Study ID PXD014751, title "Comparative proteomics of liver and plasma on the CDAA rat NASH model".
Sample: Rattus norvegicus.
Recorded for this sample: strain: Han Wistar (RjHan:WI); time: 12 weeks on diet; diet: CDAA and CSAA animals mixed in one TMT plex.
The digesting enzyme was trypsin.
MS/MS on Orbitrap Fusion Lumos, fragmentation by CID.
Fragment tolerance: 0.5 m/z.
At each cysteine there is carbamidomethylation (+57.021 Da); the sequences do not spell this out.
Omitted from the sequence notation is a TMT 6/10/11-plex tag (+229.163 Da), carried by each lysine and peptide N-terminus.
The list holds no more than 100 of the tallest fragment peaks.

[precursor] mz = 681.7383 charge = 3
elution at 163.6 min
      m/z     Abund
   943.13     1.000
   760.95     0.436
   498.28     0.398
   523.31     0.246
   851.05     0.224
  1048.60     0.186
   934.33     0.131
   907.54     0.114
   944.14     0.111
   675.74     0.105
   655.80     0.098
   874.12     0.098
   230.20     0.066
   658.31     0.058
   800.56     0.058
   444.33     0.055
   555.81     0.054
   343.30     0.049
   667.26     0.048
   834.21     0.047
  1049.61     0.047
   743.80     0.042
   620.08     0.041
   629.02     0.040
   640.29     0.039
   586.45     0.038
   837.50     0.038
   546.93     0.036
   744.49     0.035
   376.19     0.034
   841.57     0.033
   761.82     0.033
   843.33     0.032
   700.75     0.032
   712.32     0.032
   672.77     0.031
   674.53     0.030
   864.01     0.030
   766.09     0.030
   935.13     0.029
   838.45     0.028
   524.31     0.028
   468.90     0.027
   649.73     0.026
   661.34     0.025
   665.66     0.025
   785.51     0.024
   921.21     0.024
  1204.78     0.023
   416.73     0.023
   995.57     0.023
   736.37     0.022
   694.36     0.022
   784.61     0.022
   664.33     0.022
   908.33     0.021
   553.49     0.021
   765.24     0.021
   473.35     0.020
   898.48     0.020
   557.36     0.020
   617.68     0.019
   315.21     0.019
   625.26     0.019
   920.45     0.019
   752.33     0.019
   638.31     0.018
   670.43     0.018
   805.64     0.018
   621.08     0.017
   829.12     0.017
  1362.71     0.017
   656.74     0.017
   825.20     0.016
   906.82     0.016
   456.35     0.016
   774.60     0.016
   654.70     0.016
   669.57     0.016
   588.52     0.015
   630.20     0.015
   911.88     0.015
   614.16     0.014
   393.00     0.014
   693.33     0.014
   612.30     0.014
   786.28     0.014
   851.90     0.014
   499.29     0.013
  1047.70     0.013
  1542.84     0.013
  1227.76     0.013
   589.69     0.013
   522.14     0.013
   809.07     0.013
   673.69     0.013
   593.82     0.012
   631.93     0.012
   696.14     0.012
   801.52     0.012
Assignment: LTLTFQDKDFK
Certainty: very strong
Lower-ranked matches: none in contention
PTMs: only the fixed ones
Formula: C87[13C]12H158N17[15N]3O25
Error: -4.4 ppm
Intensity explained: 39%
Bond coverage: 8 of 10
Source protein: Galectin-2 (Lgals2, Q9Z144)
Residues: 84-94
Taxon: Rattus norvegicus
Residues the ladder does not order: L3-T4, K8-D9
Assignments:
ion	m/z
y1	376.19
y2	523.31
y4	995.57
y4++	498.28
y5++	555.81
y6++	620.08
y9++	800.56
y10++	851.05
b1	343.30
b2	444.33
b4	658.31
b7	1048.60
b9++	760.95
y5-H2O++	546.93
precursor-H2O+++	675.74
y2 M+1	524.31
b7 M+1	1049.61